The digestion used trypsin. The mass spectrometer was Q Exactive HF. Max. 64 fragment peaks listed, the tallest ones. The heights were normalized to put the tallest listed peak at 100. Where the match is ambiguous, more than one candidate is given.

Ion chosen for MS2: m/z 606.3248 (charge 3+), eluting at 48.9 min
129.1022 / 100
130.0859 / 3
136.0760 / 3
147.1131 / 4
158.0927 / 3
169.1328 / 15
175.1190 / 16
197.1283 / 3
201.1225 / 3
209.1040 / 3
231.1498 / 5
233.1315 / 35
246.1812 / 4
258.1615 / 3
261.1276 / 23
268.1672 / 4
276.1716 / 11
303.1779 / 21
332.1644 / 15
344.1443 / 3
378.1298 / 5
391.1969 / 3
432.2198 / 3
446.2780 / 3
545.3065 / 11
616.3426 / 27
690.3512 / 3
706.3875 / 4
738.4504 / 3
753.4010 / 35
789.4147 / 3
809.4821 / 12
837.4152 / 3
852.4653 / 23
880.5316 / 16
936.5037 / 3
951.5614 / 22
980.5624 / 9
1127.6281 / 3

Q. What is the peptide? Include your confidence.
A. KFDDIAFKVHALEQR (confidence 90%)

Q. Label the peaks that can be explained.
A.
- y1-NH3, 158.09
- y1, 175.12
- b2-H2O, 258.16
- b2, 276.17
- y2, 303.18
- int DDI, 344.14
- int FDD, 378.13
- b3, 391.20
- y3, 432.22
- int AFKV, 446.28
- y4, 545.31
- y5, 616.34
- b6, 690.35
- y6, 753.40
- b7, 837.42
- y7, 852.47
- y8, 980.56
- y9, 1127.63